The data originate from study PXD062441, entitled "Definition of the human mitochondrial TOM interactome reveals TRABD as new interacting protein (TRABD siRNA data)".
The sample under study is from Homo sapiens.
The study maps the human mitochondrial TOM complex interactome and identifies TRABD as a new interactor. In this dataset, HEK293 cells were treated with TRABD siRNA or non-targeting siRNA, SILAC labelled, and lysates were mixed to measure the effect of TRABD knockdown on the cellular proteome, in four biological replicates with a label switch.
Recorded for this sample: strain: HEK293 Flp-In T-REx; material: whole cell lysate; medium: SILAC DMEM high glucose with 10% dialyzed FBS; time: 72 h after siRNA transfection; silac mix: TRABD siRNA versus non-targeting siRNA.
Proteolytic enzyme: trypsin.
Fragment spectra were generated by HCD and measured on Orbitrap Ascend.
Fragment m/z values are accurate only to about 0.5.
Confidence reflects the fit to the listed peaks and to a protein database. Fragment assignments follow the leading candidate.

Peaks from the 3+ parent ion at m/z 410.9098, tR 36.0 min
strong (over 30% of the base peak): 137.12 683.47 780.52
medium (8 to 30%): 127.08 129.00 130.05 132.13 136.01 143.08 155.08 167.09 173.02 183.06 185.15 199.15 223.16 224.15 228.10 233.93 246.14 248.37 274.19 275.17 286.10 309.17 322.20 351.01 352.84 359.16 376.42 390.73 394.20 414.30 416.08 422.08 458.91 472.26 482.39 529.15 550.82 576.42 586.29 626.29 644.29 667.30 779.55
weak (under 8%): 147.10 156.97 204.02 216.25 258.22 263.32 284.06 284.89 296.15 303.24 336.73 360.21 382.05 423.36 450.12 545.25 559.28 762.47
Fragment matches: 780.52 [y7], 137.12 [y1-H2O], 683.47 [y6], 390.73 [y7²⁺], 155.08 [y1], 458.91 [y8²⁺], 359.16 [y3], 472.26 [y4], 228.10 [b2], 586.29 [y5], 423.36 [a4], 559.28 [y10²⁺]
Best match: LNSK[Label:13C(6)15N(2)]PPNIGFK[Label:13C(6)15N(2)]
Probability correct: 99%
Modifications: a heavy SILAC label on K4 and a heavy SILAC label on K11 | Mass error: -2.2 ppm | Explained intensity: 37% | Backbone bonds with an ion: 9 of 10 | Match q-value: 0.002 | From protein: Developmentally-regulated GTP-binding protein 1 (DRG1, Q9Y295) | Stretches of unproven order: G9-F10